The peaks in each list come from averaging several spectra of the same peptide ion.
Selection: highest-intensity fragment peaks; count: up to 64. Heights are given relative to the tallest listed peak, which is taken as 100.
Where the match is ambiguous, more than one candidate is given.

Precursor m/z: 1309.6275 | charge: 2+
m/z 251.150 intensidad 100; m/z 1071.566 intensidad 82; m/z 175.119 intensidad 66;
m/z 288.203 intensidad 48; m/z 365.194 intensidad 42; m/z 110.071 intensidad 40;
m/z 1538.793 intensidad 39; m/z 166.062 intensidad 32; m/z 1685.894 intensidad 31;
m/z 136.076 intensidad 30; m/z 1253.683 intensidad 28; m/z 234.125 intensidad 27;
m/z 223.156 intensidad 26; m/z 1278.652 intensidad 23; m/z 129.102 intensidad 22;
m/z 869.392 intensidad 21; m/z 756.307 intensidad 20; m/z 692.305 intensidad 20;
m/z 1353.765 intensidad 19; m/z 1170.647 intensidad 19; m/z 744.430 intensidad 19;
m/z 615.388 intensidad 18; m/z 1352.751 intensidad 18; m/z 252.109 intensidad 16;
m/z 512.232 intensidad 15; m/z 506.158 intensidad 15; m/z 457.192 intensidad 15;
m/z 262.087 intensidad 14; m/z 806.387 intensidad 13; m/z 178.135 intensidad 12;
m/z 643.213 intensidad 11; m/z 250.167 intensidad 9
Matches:
1) LHNM[+15.9949]EDLFGEVM[+15.9949]VPTEEVVEIR [0.99]
Explained intensity: 76% | Bonds covered: 11 of 21 | Protein: Transcription termination/antitermination protein NusG (nusG, P0AFG0) | Location: 32-53 | Order taken from the database: L1-H2, E5-D6, F8-M12, P14-E16, V18-E20
Assigned peaks:
ion	m/z
immonium H	110.071
y1	175.119
a2	223.156
b2	251.150
int HN	252.109
int NM[+15.9949]	262.087
y2	288.203
b3	365.194
int PTEE	457.192
int NM[+15.9949]ED	506.158
b4	512.232
y5	615.388
b6-CH4SO	692.305
y6	744.430
b6	756.307
b7	869.392
y9	1071.566
y10	1170.647
y11-CH4SO	1253.683
y12-CH4SO	1352.751
y12-CH4SO isotope	1353.765
y15-CH4SO	1685.894

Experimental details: Species: Escherichia coli. The fragments were produced by HCD.